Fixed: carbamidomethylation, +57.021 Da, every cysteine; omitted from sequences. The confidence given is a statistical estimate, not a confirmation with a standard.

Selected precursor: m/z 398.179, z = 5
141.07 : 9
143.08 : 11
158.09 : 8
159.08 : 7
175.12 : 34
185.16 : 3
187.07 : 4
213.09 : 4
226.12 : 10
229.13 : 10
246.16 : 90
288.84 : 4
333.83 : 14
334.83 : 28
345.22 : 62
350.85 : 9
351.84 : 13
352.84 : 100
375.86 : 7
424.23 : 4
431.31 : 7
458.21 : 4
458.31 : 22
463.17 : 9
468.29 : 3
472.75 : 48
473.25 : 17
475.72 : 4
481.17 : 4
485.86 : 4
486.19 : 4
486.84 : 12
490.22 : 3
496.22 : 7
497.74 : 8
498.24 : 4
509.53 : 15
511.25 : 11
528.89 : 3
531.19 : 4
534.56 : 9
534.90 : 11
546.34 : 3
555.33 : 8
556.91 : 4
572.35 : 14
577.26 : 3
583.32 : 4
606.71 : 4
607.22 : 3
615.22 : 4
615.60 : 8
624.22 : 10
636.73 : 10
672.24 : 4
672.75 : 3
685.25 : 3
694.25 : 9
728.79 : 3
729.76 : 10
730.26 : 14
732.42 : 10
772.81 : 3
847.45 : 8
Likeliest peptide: AADKDNCFATEGPNLVAR plus a calcium ion in place of two protons (+37.947 Da), site not determined (40%)
Ions assigned: y2 (246.16); y3 (345.22); y1 (175.12); y4 (458.31); y5 (572.35); b2 (143.08); y2-NH3 (229.13); y1-NH3 (158.09); y16+++ (615.60); y5-NH3 (555.33); y9++ (497.74); y15+++ (577.26)

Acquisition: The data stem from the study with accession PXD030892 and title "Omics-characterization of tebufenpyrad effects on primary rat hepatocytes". This one is from Rattus norvegicus. Cells lysed in IP lysis buffer; media proteins acetone-precipitated; urea denaturation, TCEP reduction, iodoacetamide alkylation, trypsin digestion, C18 tip desalting; LC-MS/MS on Q Exactive. The peptides result from digestion with trypsin. Note that the instrument was Q Exactive.